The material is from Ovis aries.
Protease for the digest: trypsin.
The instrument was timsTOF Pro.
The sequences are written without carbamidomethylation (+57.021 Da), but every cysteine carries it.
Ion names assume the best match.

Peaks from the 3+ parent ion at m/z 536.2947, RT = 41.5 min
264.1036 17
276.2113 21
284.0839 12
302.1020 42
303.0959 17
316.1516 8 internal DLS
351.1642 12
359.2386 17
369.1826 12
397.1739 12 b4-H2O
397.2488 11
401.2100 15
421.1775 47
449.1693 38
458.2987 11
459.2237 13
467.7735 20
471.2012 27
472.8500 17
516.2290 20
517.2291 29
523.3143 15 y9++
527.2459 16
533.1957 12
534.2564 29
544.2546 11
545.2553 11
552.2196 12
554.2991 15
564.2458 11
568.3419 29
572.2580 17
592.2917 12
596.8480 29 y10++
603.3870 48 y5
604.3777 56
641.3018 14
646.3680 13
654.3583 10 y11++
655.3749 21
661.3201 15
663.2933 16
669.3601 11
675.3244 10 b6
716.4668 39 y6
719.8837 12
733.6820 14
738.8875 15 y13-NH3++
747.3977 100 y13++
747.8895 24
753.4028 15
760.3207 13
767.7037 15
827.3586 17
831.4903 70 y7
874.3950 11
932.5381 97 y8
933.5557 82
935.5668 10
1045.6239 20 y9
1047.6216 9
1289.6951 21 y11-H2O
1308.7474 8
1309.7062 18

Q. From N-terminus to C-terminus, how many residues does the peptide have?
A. The peptide has 14 residues.

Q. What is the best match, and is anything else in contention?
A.
  IGEDFLTDLSQLKK | 0.99